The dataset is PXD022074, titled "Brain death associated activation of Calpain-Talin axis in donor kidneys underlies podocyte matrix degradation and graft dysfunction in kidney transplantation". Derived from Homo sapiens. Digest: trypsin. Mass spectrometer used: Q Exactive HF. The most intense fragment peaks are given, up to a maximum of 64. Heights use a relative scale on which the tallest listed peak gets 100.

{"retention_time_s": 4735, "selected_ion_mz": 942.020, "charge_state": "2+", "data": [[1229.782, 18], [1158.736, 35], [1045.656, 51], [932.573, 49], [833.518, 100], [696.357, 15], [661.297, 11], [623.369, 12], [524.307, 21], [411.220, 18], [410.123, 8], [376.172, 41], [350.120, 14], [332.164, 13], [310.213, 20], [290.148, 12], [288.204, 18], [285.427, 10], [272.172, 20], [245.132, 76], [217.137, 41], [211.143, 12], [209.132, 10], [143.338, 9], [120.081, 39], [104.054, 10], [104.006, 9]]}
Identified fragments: 833.518: y7+ | 245.132: b2+ | 1045.656: y9+ | 932.573: y8+ | 376.172: b3+ | 217.137: a2+ | 1158.736: y10+ | 524.307: y4+ | 310.213: LVP internal | 1229.782: y11+ | 350.120: MM(+15.99)A internal | 332.164: M(+15.99)AL internal | 623.369: y5+ | 211.143: PL internal | 104.054: M immonium | 410.123: MMM(+15.99) internal
Peptide candidates:
1) MLMMM(+15.99)ALLVPLVYTIK (more likely than not)
2) MLMM(+15.99)MALLVPLVYTIK (less likely)
Protein: Cytochrome c1, heme protein, mitochondrial (CYC1, P08574) | Species: Homo sapiens